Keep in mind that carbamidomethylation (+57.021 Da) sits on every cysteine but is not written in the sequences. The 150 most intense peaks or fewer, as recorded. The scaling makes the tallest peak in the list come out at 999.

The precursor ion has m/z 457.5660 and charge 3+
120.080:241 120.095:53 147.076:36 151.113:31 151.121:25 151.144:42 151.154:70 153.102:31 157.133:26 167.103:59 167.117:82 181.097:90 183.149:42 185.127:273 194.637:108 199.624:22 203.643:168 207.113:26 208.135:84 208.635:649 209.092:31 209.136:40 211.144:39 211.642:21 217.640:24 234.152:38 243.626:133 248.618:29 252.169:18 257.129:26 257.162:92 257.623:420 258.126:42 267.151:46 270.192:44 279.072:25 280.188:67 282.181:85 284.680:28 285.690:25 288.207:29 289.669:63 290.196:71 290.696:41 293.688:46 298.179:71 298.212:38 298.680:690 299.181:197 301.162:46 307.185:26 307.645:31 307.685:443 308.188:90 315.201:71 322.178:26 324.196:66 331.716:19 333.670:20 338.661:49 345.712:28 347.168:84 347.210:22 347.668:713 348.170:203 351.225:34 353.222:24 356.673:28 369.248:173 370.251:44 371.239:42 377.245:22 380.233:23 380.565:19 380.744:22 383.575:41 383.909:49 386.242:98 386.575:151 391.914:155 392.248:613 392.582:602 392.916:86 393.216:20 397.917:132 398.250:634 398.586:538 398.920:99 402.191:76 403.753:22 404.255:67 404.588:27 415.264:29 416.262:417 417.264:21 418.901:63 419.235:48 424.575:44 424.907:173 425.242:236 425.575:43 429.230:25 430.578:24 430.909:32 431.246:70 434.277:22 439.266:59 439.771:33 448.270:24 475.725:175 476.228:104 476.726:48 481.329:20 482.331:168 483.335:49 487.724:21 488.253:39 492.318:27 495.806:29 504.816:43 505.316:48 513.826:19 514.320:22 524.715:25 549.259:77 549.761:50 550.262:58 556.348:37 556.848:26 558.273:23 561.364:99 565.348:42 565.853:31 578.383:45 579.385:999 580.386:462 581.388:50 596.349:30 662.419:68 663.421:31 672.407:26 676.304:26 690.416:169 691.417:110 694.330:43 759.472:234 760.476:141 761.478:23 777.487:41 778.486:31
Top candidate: R(+10.01)R(+10.01)T(+79.97)PT(+79.97)PLALR(+10.01) (99%)
Calculated monoisotopic mass: 1369.6775 Da
Intensity explained: 40%
Cleavages seen: 8 of 9
Source protein: Ankyrin-1 (ANK1, P16157)
Taxon: Homo sapiens
Measured neutral mass: 1369.676 Da
Annotated peaks: 185.127: y1 | 298.212: y2 | 369.248: y3 | 482.331: y4 | 579.385: y5 | 290.196: y5²⁺ | 429.230: y7²⁺ | 402.191: y9³⁺ | 167.117: b2²⁺ | 257.623: b3²⁺ | 662.419: y6-H3PO4 | 331.716: y6-H3PO4²⁺ | 759.472: y7-H3PO4 | 416.262: b3-H3PO4 | 208.635: b3-H3PO4²⁺ | 248.618: b3-H2O²⁺ | 257.162: b4-H3PO4²⁺ | 694.330: b5-H3PO4 | 347.668: b5-H3PO4²⁺ | 488.253: b8-H3PO4²⁺ | 424.907: precursor-H3PO4³⁺ | 282.181: PLA internal | 209.136: b3-H3PO4²⁺ M+1 | 258.126: b3²⁺ M+1 | 290.696: y5²⁺ M+1 | 348.170: b5-H3PO4²⁺ M+1 | 370.251: y3 M+1 | 417.264: b3-H3PO4 M+1 | 425.242: precursor-H3PO4³⁺ M+1 | 425.575: precursor-H3PO4³⁺ M+2 | 483.335: y4 M+1 | 580.386: y5 M+1 | 581.388: y5 M+2 | 663.421: y6-H3PO4 M+1 | 760.476: y7-H3PO4 M+1 | 761.478: y7-H3PO4 M+2

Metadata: The sample derives from Homo sapiens. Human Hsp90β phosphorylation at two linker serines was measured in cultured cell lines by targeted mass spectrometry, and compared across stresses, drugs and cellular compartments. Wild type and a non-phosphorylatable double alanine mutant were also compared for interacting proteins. Source instrument: Orbitrap Fusion.